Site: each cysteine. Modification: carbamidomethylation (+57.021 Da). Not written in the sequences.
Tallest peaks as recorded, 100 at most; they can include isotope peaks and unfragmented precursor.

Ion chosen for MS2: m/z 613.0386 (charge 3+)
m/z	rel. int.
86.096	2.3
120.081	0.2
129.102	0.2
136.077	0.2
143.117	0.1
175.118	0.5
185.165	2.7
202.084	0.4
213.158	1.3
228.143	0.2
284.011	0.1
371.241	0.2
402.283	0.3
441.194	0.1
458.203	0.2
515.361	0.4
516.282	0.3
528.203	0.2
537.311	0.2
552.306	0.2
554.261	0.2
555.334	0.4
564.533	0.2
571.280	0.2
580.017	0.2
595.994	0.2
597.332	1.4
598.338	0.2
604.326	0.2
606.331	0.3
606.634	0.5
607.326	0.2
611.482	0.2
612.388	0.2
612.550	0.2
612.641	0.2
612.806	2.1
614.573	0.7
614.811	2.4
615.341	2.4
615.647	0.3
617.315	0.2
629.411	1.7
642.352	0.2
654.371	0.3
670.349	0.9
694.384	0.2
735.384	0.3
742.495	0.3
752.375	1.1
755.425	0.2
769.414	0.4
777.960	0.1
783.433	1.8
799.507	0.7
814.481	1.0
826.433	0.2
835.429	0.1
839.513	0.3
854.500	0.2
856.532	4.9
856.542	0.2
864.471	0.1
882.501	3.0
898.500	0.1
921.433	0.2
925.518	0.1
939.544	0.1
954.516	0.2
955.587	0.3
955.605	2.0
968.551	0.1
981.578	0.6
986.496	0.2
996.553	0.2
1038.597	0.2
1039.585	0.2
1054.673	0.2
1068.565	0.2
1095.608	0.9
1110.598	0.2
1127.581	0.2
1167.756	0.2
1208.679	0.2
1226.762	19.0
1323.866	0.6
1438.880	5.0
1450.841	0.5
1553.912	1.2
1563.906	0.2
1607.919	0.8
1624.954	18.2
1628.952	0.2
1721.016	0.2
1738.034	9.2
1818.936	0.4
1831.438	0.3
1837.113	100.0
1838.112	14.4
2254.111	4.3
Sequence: VLADDRLVVGGLNLVKR
How sure: 98%
Calculated mass: 1836.0945 Da
Share of listed intensity explained: 27%
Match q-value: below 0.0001
Protein's organism: Pseudomonas fluorescens
Precursor neutral mass: 1836.094 Da
Residues the ladder does not order: V15-K16
Annotation: 86.096 L/I immonium; 175.118 y(1)+; 185.165 a(2)+; 213.158 b(2)+; 402.283 y(3)+; 515.361 y(4)+; 580.017 y(16)+++; 629.411 y(5)+; 642.352 a(6)+; 670.349 b(6)+; 742.495 y(6)+; 783.433 b(7)+; 799.507 y(7)+; 839.513 y(8)-NH3+; 856.532 y(8)+; 882.501 b(8)+; 955.605 y(9)+; 981.578 b(9)+; 1038.597 b(10)+; 1054.673 y(10)+; 1095.608 b(11)+; 1167.756 y(11)+; 1323.866 y(12)+; 1438.880 y(13)+; 1553.912 y(14)+; 1607.919 y(15)-NH3+; 1624.954 y(15)+; 1721.016 y(16)-NH3+; 1738.034 y(16)+

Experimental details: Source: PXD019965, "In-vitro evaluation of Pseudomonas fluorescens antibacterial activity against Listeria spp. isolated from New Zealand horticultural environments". The material is from Pseudomonas fluorescens. Cleavage enzyme: trypsin. The mass spectrometer was TripleTOF 6600.